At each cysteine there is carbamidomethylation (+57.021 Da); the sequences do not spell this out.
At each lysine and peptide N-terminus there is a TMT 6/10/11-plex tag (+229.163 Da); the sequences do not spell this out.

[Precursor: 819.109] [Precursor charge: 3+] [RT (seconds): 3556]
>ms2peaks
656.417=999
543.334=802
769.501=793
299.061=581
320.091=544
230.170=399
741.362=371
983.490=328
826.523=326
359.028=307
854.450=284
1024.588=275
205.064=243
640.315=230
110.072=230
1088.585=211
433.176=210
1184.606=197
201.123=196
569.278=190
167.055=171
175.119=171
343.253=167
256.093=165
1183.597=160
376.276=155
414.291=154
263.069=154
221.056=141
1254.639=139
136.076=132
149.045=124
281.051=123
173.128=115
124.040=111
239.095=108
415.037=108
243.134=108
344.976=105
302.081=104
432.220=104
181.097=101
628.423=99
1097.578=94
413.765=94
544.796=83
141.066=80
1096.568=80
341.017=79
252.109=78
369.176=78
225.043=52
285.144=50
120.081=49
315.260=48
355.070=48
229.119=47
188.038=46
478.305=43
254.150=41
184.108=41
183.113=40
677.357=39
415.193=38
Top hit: IAELLGM[Oxidation]DLASLEITAHNE[Methyl]R, high, 90%
Bonds covered: 17 of 19
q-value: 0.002
Protein match: Ryanodine receptor 1 (Ryr1, E9PZQ0)
Protein positions: 4735-4754
Species: Mus musculus
Precursor neutral mass: 2454.305 Da
Order not fixed by the main ion series: M7-D8, N18-E19
Marked peaks: 175.119 y1 | 432.220 y3 | 569.278 y4 | 285.144 y4²⁺ | 640.315 y5 | 741.362 y6 | 854.450 y7 | 983.490 y8 | 1096.568 y9 | 1183.597 y10 | 1254.639 y11 | 343.253 b1 | 414.291 b2 | 543.334 b3 | 656.417 b4 | 769.501 b5 | 826.523 b6 | 1088.585 b8 | 415.193 y3-NH3 | 1024.588 b8-CH4SO | 315.260 a1 | 628.423 a4 | 173.128 internal-SL-CO | 183.113 internal-SL-H2O | 201.123 internal-SL | 205.064 internal-GM[Oxidation] | 229.119 internal-DL | 243.134 internal-EL | 252.109 internal-HN | 263.069 internal-M[Oxidation]D | 320.091 internal-GM[Oxidation]D | 433.176 internal-LGM[Oxidation]D | 110.072 imm. H | 230.170 intact tag | 1097.578 y9 iso1 | 1184.606 y10 iso1

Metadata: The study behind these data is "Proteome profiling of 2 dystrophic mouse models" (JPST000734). The origin of the sample is Mus musculus. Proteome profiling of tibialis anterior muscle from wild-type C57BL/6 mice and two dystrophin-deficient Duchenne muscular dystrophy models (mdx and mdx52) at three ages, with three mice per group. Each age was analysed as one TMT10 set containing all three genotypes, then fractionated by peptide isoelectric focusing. Sample conditions: strain: C57BL/6 background; material: tibialis anterior muscle; health: mixed: healthy and Duchenne muscular dystrophy models; multiplexed genotypes: wild type, mdx, mdx52 (3 mice each); fraction: IEF fraction 57. Proteins were cut into peptides with trypsin. Tandem mass spectra were obtained on Q Exactive by means of HCD fragmentation.